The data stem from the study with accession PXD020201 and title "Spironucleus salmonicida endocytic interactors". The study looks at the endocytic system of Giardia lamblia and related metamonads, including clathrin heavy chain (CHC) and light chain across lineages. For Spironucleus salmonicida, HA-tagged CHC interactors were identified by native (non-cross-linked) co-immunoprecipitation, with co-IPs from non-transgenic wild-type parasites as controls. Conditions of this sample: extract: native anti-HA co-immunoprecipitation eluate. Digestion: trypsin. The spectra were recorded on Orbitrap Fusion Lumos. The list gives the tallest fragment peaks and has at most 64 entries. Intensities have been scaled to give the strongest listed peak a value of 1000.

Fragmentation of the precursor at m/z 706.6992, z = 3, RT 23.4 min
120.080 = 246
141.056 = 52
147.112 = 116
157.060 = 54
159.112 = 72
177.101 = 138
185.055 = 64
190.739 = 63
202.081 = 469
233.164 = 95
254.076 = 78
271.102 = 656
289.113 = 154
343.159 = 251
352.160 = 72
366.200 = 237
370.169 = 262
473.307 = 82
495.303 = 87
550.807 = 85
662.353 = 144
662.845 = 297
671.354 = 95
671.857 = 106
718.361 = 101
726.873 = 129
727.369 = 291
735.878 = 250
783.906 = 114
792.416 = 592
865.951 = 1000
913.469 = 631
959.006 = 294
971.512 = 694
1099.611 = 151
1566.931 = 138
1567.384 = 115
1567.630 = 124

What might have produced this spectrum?
1. SNSVFLEQNKGPNTENLVK (0.99)

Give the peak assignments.
147.112 = y1 | 473.307 = y4 | 971.512 = y9 | 1099.611 = y10 | 671.354 = y12++ | 735.878 = y13++ | 792.416 = y14++ | 865.951 = y15++ | 959.006 = y17++ | 202.081 = b2 | 289.113 = b3 | 662.353 = y12-H2O++ | 662.845 = y12-NH3++ | 726.873 = y13-H2O++ | 727.369 = y13-NH3++ | 783.906 = y14-NH3++ | 185.055 = b2-NH3 | 271.102 = b3-H2O | 370.169 = b4-H2O | 120.080 = imm. F | 671.857 = y12++ isotope

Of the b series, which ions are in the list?
b2 and b3.

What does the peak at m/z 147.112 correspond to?
Ion: y1. m/z: 147.112. Corresponds to the last residue (K), charge 1+.

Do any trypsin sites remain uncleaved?
1, namely after K10.